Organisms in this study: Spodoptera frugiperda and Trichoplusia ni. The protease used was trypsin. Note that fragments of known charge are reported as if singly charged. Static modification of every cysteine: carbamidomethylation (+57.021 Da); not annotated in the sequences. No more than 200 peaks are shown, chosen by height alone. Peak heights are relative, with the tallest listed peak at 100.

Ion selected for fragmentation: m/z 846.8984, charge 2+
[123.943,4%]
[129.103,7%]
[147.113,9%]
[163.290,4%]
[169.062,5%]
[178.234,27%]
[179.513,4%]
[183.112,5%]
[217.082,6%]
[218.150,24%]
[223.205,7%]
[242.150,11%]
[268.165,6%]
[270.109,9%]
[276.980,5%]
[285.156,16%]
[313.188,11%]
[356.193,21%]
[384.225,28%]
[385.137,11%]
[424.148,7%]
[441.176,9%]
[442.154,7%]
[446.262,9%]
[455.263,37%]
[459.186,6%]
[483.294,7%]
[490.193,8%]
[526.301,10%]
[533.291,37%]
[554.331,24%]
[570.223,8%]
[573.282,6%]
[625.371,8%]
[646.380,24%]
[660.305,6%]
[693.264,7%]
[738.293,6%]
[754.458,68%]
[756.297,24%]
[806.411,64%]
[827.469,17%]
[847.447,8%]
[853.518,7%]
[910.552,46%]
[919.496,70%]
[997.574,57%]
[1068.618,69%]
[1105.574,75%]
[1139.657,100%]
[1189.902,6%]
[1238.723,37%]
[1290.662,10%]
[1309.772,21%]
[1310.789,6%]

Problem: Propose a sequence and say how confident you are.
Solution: EGTDGQWLCISEVAK
Est. probability: 0.99
Not ruled out: none

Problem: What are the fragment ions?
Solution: 1105.57 y9; 919.50 y8; 806.41 y7; 533.29 y5; 646.38 y6; 756.30 b7-H2O; 218.15 y2; 385.14 b4-H2O; 1290.66 y11; 147.11 y1; 270.11 b3-H2O; 446.26 y4; 570.22 b6-H2O; 442.15 b5-H2O; 129.10 y1-H2O; 169.06 b2-H2O

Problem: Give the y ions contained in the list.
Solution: y1, y2, y4, y5, y6, y7, y8, y9 and y11.